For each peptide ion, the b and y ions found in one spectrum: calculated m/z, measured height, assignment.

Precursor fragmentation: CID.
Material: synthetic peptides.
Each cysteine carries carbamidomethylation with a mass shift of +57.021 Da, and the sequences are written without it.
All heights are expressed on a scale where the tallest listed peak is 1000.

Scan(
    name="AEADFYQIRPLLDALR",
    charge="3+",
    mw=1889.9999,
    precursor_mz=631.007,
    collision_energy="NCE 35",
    peaks={201.087: (144, "b2"), 272.124: (42, "b3"), 288.203: (3, "y2"), 294.179: (2, "y5^2"), 359.240: (31, "y3"), 387.151: (60, "b4"), 399.248: (78, "y7^2"), 474.267: (22, "y4"), 477.298: (292, "y8^2"), 533.840: (393, "y9^2"), 534.219: (393, "b5"), 547.767: (505, "b9^2"), 587.351: (368, "y5"), 596.293: (37, "b10^2"), 597.870: (283, "y10^2"), 652.835: (12, "b11^2"), 679.401: (688, "y11^2"), 697.283: (43, "b6"), 700.435: (17, "y6"), 709.377: (49, "b12^2"), 752.935: (294, "y12^2"), 797.488: (370, "y7"), 802.409: (17, "b14^2"), 810.449: (1000, "y13^2"), 825.341: (195, "b7"), 910.489: (57, "y15^2"), 938.425: (52, "b8"), 953.589: (2, "y8"), 1094.526: (32, "b9"), 1357.795: (1, "y11"), 1417.747: (2, "b12"), 1603.812: (3, "b14")}
)

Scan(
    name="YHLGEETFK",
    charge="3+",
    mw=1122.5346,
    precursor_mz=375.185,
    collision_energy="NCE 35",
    peaks={147.113: (67, "y1"), 151.068: (1, "b2^2"), 198.118: (31, "y3^2"), 236.121: (12, "b4^2"), 262.639: (41, "y4^2"), 294.181: (85, "y2"), 300.642: (461, "b5^2"), 301.130: (461, "b2"), 327.161: (17, "y5^2"), 365.164: (1000, "b6^2"), 395.229: (293, "y3"), 412.213: (38, "y7^2"), 414.214: (61, "b3"), 415.688: (55, "b7^2"), 471.235: (255, "b4"), 480.743: (47, "y8^2"), 489.222: (34, "b8^2"), 524.271: (163, "y4"), 600.278: (116, "b5"), 653.314: (10, "y5"), 710.336: (1, "y6"), 729.320: (18, "b6"), 830.368: (2, "b7")}
)

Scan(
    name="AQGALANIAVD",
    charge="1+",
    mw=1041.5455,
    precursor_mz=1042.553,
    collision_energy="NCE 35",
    peaks={304.150: (1, "y3"), 328.162: (2, "b4"), 417.234: (2, "y4"), 441.246: (28, "b5"), 512.283: (55, "b6"), 531.277: (18, "y5"), 602.314: (24, "y6"), 626.326: (69, "b7"), 715.398: (25, "y7"), 739.410: (512, "b8"), 786.436: (8, "y8"), 810.447: (361, "b9"), 843.457: (40, "y9"), 909.515: (1000, "b10"), 971.516: (2, "y10")}
)

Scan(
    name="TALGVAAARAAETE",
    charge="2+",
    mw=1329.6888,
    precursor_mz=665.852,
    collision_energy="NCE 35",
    peaks={249.108: (230, "y2"), 286.176: (22, "b3"), 343.198: (43, "b4"), 374.185: (3, "y7^2"), 378.151: (165, "y3"), 406.243: (4, "b9^2"), 409.704: (1, "y8^2"), 442.266: (197, "b5"), 445.222: (2, "y9^2"), 449.188: (48, "y4"), 494.757: (2, "y10^2"), 513.303: (105, "b6"), 520.225: (111, "y5"), 523.267: (6, "y11^2"), 541.801: (129, "b12^2"), 584.340: (139, "b7"), 655.377: (17, "b8"), 676.326: (184, "y6"), 747.363: (270, "y7"), 811.478: (306, "b9"), 818.400: (285, "y8"), 882.516: (233, "b10"), 889.437: (508, "y9"), 953.553: (1000, "b11"), 988.506: (45, "y10"), 1045.527: (103, "y11"), 1082.595: (722, "b12"), 1158.611: (20, "y12"), 1183.643: (36, "b13"), 1229.648: (1, "y13")}
)

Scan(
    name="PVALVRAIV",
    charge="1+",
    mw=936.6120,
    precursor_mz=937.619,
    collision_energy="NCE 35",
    peaks={268.166: (132, "b3"), 302.207: (4, "y3"), 381.250: (398, "b4"), 458.309: (108, "y4"), 480.318: (274, "b5"), 557.377: (79, "y5"), 636.419: (1000, "b6"), 670.461: (75, "y6"), 707.456: (496, "b7"), 741.498: (88, "y7"), 820.540: (909, "b8"), 840.567: (35, "y8")}
)

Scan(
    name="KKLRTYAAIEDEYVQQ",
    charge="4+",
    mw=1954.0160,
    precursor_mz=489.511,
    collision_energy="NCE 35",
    peaks={147.076: (50, "y1"), 176.132: (1, "b4^3"), 209.815: (1, "b5^3"), 257.197: (22, "b2"), 264.169: (2, "b6^3"), 275.135: (54, "y2"), 287.848: (2, "b7^3"), 311.527: (4, "b8^3"), 314.219: (1, "b5^2"), 349.222: (51, "b9^3"), 370.281: (4, "b3"), 374.203: (177, "y3"), 392.236: (459, "b10^3"), 430.579: (327, "b11^3"), 466.787: (225, "b8^2"), 473.593: (1000, "b12^3"), 523.329: (224, "b9^2"), 526.382: (4, "b4"), 537.267: (295, "y4"), 587.851: (449, "b10^2"), 603.656: (456, "b15^3"), 609.648: (33, "y15^3"), 627.430: (6, "b5"), 645.364: (173, "b11^2"), 666.309: (62, "y5"), 709.886: (217, "b12^2"), 781.336: (103, "y6"), 790.493: (3, "b6"), 791.417: (84, "b13^2"), 793.378: (3, "y13^2"), 840.951: (17, "b14^2"), 849.920: (5, "y14^2"), 861.531: (1, "b7"), 910.379: (7, "y7"), 913.968: (1, "y15^2"), 932.568: (2, "b8"), 1045.652: (1, "b9")}
)

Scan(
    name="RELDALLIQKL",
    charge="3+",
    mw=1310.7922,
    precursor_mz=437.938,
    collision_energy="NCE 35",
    peaks={132.102: (89, "y1"), 194.631: (4, "y3^2"), 200.121: (5, "b3^2"), 251.173: (227, "y4^2"), 260.197: (234, "y2"), 286.151: (4, "b2"), 293.153: (21, "b5^2"), 307.715: (570, "y5^2"), 349.695: (349, "b6^2"), 364.257: (83, "y6^2"), 388.255: (400, "y3"), 399.235: (24, "b3"), 399.776: (31, "y7^2"), 406.237: (909, "b7^2"), 457.289: (7, "y8^2"), 462.779: (446, "b8^2"), 501.340: (1000, "y4"), 514.262: (21, "b4"), 526.809: (47, "b9^2"), 578.353: (15, "y10^2"), 585.299: (281, "b5"), 590.856: (696, "b10^2"), 614.424: (375, "y5"), 698.383: (598, "b6"), 727.508: (18, "y6"), 798.545: (5, "y7"), 811.467: (208, "b7"), 924.551: (25, "b8"), 1052.610: (38, "b9")}
)

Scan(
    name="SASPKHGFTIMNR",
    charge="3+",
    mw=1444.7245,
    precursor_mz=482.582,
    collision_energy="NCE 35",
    peaks={159.076: (87, "b2"), 175.119: (19, "y1"), 210.605: (7, "y3^2"), 236.132: (5, "b5^2"), 246.108: (53, "b3"), 267.147: (11, "y4^2"), 289.162: (25, "y2"), 304.661: (11, "b6^2"), 317.671: (31, "y5^2"), 333.172: (54, "b7^2"), 343.161: (13, "b4"), 391.205: (26, "y6^2"), 406.706: (138, "b8^2"), 419.716: (10, "y7^2"), 420.202: (290, "y3"), 457.230: (95, "b9^2"), 488.245: (38, "y8^2"), 513.772: (92, "b10^2"), 533.286: (178, "y4"), 552.293: (42, "y9^2"), 579.292: (38, "b11^2"), 600.819: (625, "y10^2"), 608.315: (60, "b6"), 634.334: (280, "y5"), 636.314: (68, "b12^2"), 644.335: (1000, "y11^2"), 665.337: (37, "b7"), 679.854: (37, "y12^2"), 781.403: (35, "y6"), 812.405: (22, "b8"), 838.424: (49, "y7"), 913.453: (7, "b9"), 975.483: (25, "y8"), 1026.537: (2, "b10"), 1103.578: (2, "y9")}
)